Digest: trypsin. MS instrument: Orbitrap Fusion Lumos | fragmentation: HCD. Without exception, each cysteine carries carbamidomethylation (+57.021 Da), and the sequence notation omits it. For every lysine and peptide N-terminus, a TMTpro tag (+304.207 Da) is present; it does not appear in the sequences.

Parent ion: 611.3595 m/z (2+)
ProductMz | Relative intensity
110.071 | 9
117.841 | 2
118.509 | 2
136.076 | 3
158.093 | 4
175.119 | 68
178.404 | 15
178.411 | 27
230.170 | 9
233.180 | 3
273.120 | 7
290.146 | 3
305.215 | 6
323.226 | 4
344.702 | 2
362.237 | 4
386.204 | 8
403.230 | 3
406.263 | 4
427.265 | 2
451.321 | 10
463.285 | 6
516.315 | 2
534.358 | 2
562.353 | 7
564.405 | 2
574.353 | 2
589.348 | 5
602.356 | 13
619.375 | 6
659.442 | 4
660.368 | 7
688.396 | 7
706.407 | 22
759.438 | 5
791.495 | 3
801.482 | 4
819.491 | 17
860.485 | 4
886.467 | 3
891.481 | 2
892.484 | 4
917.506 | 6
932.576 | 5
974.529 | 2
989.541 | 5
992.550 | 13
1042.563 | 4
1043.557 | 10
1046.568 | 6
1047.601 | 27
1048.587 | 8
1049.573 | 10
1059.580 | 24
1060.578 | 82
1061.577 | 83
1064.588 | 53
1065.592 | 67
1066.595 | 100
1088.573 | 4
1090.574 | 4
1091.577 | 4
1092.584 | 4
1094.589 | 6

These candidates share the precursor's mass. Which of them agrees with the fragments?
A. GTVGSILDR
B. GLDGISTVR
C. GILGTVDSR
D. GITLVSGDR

Option A.

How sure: high, 99%
Identified fragments: 175.12: y1 | 290.15: y2 | 403.23: y3 | 516.32: y4 | 660.37: y6 | 759.44: y7 | 860.49: y8 | 362.24: b1 | 463.29: b2 | 562.35: b3 | 619.38: b4 | 706.41: b5 | 819.49: b6 | 932.58: b7 | 1047.60: b8 | 158.09: y1-NH3 | 273.12: y2-NH3 | 386.20: y3-NH3 | 688.40: b5-H2O | 801.48: b6-H2O | 534.36: a3 | 791.50: a6 | 602.36: p-H2O²⁺ | 305.22: cleaved tag